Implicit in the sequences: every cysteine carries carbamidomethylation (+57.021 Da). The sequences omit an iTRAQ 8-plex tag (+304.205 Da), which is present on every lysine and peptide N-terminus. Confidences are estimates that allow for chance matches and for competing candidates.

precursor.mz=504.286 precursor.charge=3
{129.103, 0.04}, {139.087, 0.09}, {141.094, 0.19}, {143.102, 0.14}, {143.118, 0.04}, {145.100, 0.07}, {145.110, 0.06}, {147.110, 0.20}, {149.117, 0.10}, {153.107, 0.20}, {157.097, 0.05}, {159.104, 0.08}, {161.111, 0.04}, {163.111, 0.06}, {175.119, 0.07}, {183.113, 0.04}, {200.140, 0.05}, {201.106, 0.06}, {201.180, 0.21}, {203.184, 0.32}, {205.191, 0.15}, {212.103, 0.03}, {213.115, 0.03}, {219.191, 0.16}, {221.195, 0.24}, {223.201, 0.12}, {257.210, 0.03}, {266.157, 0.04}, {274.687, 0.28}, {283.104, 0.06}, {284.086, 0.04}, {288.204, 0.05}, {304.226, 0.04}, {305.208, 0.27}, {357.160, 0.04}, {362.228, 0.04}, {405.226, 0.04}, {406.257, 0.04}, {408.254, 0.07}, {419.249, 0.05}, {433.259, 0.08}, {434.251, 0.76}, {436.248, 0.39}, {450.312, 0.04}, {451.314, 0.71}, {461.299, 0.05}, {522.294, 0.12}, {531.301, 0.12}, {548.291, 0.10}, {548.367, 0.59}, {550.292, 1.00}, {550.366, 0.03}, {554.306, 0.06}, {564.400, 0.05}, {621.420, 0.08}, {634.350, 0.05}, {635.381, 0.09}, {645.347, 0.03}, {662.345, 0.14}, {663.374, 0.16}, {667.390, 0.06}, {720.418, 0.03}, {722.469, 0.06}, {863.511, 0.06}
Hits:
1. MNIQGDPK (0.99)
Bonds covered: 6 of 7 | Measured neutral mass: 1509.836 Da | Order not fixed by the main ion series: G5-D6
Labelled peaks: 550.29 b2 | 451.31 y1 | 548.37 y2 | 436.25 b1 | 274.69 y2++ | 305.21 cleaved tag | 663.37 b3 | 522.29 a2 | 635.38 a3 | 408.25 a1 | 720.42 y4

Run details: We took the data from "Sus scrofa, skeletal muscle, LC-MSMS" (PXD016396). The origin of the sample is Sus scrofa domesticus. Experimental condition: run type: fraction series; strain: Duroc x Landrace x Large White crossbred; material: longissimus dorsi skeletal muscle; multiplexed diets: control (1.31% lysine), lysine deficiency (0.83% lysine), lysine rescue, pooled reference; fraction: 10. enzyme=trypsin. Mass spectrometer: Orbitrap Fusion. Fragmentation method: HCD.